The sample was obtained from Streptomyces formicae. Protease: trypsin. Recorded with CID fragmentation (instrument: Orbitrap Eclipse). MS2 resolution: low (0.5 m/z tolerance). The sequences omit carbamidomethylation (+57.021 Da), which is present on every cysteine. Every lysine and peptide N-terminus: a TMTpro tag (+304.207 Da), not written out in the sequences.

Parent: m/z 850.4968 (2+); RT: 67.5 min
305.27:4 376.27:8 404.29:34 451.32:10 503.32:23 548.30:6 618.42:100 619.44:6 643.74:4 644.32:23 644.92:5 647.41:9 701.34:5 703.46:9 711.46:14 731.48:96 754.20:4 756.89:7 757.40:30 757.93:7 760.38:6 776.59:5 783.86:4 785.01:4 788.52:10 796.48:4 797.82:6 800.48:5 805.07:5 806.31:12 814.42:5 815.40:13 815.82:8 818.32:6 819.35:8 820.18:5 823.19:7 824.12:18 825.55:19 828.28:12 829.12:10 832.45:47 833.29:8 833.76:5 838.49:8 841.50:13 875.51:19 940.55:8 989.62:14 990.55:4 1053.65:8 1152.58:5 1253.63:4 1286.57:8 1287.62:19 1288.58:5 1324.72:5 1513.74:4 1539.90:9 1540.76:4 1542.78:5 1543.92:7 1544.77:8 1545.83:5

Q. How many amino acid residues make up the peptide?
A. Peptide length = 10 residues.

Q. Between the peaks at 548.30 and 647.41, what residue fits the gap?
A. Observed 99.11, residue mass 99.07, matched to valine (V).

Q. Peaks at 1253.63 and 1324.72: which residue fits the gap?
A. The gap is 71.09, which matches alanine (A), residue mass 71.04.

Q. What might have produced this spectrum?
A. AATVLDNPYK, probability 99%

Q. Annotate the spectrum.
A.
b1+: 376.27
y1+: 451.32
b3+: 548.30
y8-H2O++: 618.42
b4+: 647.41
y3+: 711.46
b5+: 760.38
y4+: 825.55
prec-H2O++: 841.50
b6+: 875.51
y5+: 940.55
b7+: 989.62
b7+ M+1: 990.55
y6+: 1053.65
y7+: 1152.58
y8+: 1253.63
y9+: 1324.72

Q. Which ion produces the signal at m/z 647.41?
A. That peak, m/z 647.41, is b4+: the first 4 residues (AATV), charge 1+.

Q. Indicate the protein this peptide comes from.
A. Cytochrome oxidase biogenesis protein Sco1/SenC/PrrC, putative copper metallochaperone (KY5_3981, A0A291QBB5), residues 73 to 82.

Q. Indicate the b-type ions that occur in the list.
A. b1, b3, b4, b5, b6 and b7.

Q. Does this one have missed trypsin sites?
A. No, none.